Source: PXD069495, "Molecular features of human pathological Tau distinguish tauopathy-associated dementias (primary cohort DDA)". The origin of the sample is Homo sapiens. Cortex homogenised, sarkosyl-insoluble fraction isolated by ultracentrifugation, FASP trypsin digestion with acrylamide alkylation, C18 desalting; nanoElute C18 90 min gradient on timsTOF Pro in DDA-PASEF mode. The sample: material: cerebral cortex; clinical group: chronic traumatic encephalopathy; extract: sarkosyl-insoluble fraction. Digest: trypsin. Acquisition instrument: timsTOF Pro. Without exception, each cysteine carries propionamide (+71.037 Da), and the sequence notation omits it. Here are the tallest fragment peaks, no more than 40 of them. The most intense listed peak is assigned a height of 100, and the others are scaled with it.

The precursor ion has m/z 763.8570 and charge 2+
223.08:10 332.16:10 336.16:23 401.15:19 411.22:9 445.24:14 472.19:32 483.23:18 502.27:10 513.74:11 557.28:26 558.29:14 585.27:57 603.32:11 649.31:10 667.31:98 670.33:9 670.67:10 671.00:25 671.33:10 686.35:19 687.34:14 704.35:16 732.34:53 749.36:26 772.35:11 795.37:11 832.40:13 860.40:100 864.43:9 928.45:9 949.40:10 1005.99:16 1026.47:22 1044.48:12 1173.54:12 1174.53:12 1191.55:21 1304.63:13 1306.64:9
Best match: CPEALFQPSFLGM[Oxidation]
Certainty: near certain
Molecular formula: C69H103N15O20S2
Calculated mass: 1525.6945 Da
Matched intensity: 78%
Observed mass: 1525.699 Da
Cleavage: one end was not made by the enzyme
Residues whose order the peaks leave open: C1-E3, P8-S9, G12-M13
Interpreted peaks: {"223.08": "y2", "332.16": "int PSF", "336.16": "y3", "401.15": "b3", "411.22": "int PEAL", "445.24": "int PSFL", "472.19": "b4", "483.23": "y4", "502.27": "int PSFLG", "557.28": "a5", "585.27": "b5", "603.32": "y6-64", "649.31": "y6-18", "667.31": "y6", "686.35": "int PEALFQ", "704.35": "a6", "732.34": "b6", "795.37": "y7", "832.40": "a7", "860.40": "b7", "1026.47": "b9-18", "1044.48": "b9", "1173.54": "b10-18", "1174.53": "b10-17", "1191.55": "b10", "1304.63": "b11"}